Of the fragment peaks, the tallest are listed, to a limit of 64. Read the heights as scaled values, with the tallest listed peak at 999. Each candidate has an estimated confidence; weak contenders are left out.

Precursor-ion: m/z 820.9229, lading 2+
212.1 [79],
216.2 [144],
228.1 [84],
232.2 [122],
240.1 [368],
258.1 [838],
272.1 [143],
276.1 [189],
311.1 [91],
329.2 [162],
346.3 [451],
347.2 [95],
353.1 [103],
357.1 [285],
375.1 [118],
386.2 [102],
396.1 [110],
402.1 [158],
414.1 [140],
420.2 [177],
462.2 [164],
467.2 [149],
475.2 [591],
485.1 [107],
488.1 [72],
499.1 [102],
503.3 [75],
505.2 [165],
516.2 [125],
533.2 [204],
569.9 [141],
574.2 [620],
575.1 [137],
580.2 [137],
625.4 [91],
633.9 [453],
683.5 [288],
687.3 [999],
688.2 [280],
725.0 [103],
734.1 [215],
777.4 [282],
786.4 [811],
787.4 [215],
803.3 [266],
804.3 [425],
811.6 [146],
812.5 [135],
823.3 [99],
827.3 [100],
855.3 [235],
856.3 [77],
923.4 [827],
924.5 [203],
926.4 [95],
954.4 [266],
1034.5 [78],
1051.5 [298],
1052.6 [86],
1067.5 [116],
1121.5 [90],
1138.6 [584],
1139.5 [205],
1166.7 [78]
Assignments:
y2	232.2
y4	475.2
y5	574.2
y6	687.3
y7	786.4
y8	923.4
y8++	462.2
y9	1051.5
y10	1138.6
y10++	569.9
y12++	633.9
y13++	683.5
y15++	777.4
b3	276.1
b4	375.1
b6	503.3
b9	855.3
b10	954.4
b11	1067.5
b12	1166.7
y9-NH3	1034.5
y10-NH3	1121.5
b3-H2O	258.1
b4-H2O	357.1
b5-H2O	414.1
b6-H2O	485.1
a10	926.4
y14++ or b15++	734.1
y5 isotope	575.1
y6 isotope	688.2
y7 isotope	787.4
b9 isotope	856.3
y8 isotope	924.5
y9 isotope	1052.6
y10 isotope	1139.5
Peptide matches: {"SSTVGASQHVIVENGR": "99%"}
Share of listed intensity explained: 69%
Protein: UPF0047 protein YugU (yugU, O05243)
Protein's organism: Bacillus subtilis
Residues the ladder does not order: S2-T3, G5-A6, E13-N14, G15-R16

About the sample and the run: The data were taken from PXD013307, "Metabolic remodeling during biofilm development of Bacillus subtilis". Species of origin: Bacillus subtilis subsp. subtilis NCIB 3610 = ATCC 6051 = DSM 10. Sample conditions: strain: NCIB 3610; material: pellicle biofilm cells; time: 28 h. Proteolytic enzyme: trypsin. Fragmentation was carried out by HCD. Low-resolution MS/MS; allow 0.5 m/z on fragment masses.